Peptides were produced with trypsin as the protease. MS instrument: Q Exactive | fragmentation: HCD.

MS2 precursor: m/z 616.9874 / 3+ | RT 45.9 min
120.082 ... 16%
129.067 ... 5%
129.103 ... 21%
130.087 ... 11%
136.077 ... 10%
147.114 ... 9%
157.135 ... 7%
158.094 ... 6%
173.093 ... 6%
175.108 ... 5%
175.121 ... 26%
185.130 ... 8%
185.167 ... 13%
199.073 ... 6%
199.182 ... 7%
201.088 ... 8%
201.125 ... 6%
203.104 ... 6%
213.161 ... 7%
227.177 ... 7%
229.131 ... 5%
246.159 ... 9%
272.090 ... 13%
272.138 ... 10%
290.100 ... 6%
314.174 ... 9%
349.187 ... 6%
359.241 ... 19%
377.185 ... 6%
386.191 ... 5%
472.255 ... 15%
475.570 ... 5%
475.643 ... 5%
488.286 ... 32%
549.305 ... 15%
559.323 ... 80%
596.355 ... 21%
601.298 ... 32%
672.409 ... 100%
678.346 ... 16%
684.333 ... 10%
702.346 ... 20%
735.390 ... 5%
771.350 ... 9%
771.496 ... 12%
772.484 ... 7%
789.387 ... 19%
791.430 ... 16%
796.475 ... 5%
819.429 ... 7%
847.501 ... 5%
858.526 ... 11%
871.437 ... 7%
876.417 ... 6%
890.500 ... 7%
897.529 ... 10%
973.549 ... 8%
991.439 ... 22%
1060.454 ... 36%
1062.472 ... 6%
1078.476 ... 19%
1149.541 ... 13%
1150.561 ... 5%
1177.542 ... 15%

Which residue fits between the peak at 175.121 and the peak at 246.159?
The step is 71.038; alanine (A) has residue mass 71.037 and matches it.

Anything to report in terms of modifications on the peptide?
None to report.

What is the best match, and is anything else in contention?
{"RDTVETSSDSVIAEIAR": "99%"}

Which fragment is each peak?
175.121: y1+
246.159: y2+
359.241: y3+
488.286: y4+
559.323: y5+
672.409: y6+
272.138: b2+
472.255: b4+
601.298: b5+
702.346: b6+
789.387: b7+
876.417: b8+
991.439: b9+
1078.476: b10+
1177.542: b11+
158.094: y1-NH3+
229.131: y2-NH3+
684.333: b6-H2O+
386.191: b7-H2O++
1060.454: b10-H2O+
1149.541: a11+
157.135: int IA-CO
173.093: int AE-CO
185.130: int IA
185.167: int VI-CO
201.088: int AE
201.125: int TV
213.161: int VI
272.090: int SSD-H2O
290.100: int SSD
314.174: int IAE

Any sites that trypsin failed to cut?
The missed-cleavage count is 1, with no cut after R1.

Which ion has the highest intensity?
m/z 672.409 is identified as y6+, representing the last 6 residues (IAEIAR), charge 1+.

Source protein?
Protein SLX4IP (SLX4IP, Q5VYV7), residues 187 to 203.

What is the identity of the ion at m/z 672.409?
m/z 672.409: y6+, the last 6 residues (IAEIAR), charge 1+.